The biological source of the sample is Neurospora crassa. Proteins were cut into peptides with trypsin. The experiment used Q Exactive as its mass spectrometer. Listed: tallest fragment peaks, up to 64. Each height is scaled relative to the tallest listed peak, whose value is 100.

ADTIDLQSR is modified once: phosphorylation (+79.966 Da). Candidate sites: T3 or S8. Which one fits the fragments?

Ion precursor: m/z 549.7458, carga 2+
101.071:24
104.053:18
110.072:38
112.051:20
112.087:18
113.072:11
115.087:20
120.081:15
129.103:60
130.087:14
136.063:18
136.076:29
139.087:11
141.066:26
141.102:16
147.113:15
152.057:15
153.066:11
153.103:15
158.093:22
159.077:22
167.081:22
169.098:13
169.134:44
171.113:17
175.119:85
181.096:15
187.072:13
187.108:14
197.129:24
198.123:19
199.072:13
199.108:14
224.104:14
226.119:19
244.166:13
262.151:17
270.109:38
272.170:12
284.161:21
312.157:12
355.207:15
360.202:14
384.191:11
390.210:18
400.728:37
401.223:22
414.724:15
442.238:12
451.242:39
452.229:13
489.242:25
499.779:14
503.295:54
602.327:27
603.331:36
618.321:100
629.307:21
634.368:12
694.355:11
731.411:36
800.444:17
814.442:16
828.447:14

With the modification at T3, the peptide reads ADT[+79.9663]IDLQSR. The observation of y4 at 503.295, y5 at 618.321 and y6 at 731.411 is consistent with T3 and inconsistent with S8.

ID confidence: confident
Ion assignments: {"101.071": "Q immonium", "112.087": "R-NH3 immonium", "158.093": "y1-NH3", "159.077": "a2", "175.119": "y1", "187.072": "b2", "262.151": "y2", "270.109": "b3-H3PO4", "390.210": "y3", "503.295": "y4", "618.321": "y5", "731.411": "y6", "814.442": "y7-H3PO4"}